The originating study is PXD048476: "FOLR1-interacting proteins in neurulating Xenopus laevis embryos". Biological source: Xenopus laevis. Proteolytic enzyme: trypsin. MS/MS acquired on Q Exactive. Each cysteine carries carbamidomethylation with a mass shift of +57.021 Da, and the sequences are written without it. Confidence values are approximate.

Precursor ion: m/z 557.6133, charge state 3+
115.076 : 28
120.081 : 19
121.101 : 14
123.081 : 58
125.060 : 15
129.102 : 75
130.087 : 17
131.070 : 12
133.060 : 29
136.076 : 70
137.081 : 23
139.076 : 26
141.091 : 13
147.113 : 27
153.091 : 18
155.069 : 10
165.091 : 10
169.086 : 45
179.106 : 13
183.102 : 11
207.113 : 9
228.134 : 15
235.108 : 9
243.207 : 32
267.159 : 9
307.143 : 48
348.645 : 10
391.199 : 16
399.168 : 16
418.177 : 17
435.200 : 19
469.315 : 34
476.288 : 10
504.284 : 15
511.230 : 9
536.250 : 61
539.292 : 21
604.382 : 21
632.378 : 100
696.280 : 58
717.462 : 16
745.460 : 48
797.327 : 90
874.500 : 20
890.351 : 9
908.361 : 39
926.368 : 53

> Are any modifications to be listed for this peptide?
Modifications to report: none.

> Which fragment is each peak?
y1+ +K at 147.113, y2+ +C at 307.143, y3+ +Q at 435.200, y4+ +T at 536.250, y5+ +C at 696.280, y5++ at 348.645, y6+ +T at 797.327, y6++ at 399.168, y7+ +E at 926.368, b5+ at 469.315, b6+ +Y at 632.378, b7+ +L at 745.460, b8+ +E at 874.500, y1-H2O+ at 129.102, y1-NH3+ at 130.087, y3-NH3+ at 418.177, y7-H2O+ at 908.361, y8-H2O++ at 511.230, a6+ at 604.382, a7+ at 717.462, int AY-CO at 207.113, int GVA at 228.134, int AY at 235.108, int GVAY at 391.199, immonium Y at 136.076

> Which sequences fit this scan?
KIGVAYLETCTQCK
Assignment confidence: 0.99

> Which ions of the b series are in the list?
b5, b6, b7 and b8.

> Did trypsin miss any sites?
Yes: after K1 (1 in all).